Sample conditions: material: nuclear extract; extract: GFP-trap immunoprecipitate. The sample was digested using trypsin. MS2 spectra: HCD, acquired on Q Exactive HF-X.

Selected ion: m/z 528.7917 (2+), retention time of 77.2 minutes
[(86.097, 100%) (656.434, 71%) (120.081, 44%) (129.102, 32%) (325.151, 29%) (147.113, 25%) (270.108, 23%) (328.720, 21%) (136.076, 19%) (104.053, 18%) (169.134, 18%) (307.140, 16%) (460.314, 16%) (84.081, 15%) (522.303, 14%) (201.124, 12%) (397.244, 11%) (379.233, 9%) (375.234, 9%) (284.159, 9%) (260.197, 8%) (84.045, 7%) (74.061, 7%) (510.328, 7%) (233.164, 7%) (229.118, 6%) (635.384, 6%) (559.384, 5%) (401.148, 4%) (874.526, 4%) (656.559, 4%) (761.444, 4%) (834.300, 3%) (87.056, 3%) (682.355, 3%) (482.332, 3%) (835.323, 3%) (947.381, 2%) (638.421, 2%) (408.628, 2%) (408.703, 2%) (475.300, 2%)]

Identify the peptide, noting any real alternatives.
{"[Gln->pyro-Glu]-QGTMPVSLLK": "very strong"}

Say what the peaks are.
y1	147.11
y2	260.20
y4	460.31
y5	559.38
y6	656.43
y6^2	328.72
b3	270.11
b4	401.15
y1-H2O	129.10
y6-H2O	638.42
a1	84.05
internal-SL	201.12
internal-PVS	284.16
internal-PVSL	397.24
internal-PVSLL	510.33
Imm-T	74.06
Imm-K-NH3	84.08
Imm-L/I	86.10
Imm-M	104.05

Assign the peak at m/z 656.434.
m/z 656.434 is identified as y6, representing the last 6 residues (PVSLLK), charge 1+.

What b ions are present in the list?
b3 and b4.

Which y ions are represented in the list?
y1, y2, y4, y5 and y6.